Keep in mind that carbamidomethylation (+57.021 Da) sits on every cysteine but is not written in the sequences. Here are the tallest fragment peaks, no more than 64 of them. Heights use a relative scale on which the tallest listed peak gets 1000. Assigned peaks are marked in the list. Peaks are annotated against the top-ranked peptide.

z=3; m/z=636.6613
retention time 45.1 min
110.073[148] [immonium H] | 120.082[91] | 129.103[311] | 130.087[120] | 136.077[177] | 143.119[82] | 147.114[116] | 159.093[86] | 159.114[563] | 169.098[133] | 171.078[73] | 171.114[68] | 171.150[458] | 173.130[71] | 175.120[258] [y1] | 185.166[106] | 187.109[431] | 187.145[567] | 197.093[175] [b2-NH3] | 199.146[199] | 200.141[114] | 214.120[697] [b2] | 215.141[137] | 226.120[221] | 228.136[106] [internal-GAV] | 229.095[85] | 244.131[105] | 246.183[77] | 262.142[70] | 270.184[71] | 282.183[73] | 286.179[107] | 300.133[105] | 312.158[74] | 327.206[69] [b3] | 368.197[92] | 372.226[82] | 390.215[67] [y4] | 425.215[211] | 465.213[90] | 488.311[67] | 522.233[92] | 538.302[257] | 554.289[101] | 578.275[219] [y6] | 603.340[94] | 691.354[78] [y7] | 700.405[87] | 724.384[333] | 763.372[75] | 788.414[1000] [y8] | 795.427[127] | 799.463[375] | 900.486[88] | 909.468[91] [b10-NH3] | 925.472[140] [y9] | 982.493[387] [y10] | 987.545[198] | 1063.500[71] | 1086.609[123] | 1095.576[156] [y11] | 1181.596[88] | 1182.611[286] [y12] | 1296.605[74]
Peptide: VNIN[Deamidated]GGAVSLGHPIGMSGAR (high)
Modified residues: deamidation on N4; Precursor mass error: -3.3 ppm; Matched intensity: 34%; Protein match: Acetyl-CoA acetyltransferase, mitochondrial (ACAT1, P24752); Residues: 374-393; Species: Homo sapiens; Precursor neutral mass: 1906.962 Da

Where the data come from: Biological source: Homo sapiens. Proteolysis was carried out with trypsin. For these spectra the fragmentation method was HCD.